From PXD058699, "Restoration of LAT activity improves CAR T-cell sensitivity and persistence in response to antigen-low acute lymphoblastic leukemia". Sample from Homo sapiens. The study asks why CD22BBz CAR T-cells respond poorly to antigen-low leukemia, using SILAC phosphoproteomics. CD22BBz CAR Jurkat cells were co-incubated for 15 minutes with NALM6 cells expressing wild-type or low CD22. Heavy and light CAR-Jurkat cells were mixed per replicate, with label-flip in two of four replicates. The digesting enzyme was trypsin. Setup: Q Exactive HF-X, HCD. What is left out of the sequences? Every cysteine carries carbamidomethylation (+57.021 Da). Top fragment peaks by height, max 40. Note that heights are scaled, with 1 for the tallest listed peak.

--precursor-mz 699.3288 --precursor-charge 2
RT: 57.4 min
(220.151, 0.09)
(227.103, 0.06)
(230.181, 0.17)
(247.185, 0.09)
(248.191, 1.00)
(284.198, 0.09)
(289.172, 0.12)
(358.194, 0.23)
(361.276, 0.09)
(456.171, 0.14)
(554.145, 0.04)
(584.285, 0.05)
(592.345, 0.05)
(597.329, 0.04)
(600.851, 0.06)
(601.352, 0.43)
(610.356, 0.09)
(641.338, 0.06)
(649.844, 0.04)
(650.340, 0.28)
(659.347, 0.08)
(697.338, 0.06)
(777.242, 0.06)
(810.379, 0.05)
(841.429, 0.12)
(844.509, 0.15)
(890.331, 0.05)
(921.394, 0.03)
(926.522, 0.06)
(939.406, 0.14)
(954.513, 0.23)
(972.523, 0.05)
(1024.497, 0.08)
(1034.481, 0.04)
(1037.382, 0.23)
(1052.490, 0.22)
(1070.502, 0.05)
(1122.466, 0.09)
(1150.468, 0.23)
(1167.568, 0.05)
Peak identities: b2+ at 220.15, y2-H2O+ at 230.18, y2+ at 248.19, b3-H3PO4+ at 289.17, y3+ at 361.28, b4-H3PO4+ at 456.17, b4+ at 554.15, int PGSLEI at 597.33, precursor-H3PO4++ at 650.34, b7-H2O+ at 777.24, y8+ at 844.51, b8-H2O+ at 890.33, b9-H3PO4+ at 939.41, b9+ at 1037.38, b10-H3PO4+ at 1052.49, a10+ at 1122.47, b10+ at 1150.47
Suggested sequence: R[Label:13C(6)]GS[Phospho]S[Phospho]PGSLEIPK[Label:2H(4)] [0.90]
PTMs: a heavy SILAC label on R1, phosphorylation on S3, phosphorylation on S4 and a SILAC label on K12; Molecular formula: C46[13C]6H88[2H]4N16O24P2; Mass error: +2.3 ppm; Matched intensity: 59%; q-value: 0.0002; Taxon: Homo sapiens; Measured neutral mass: 1396.643 Da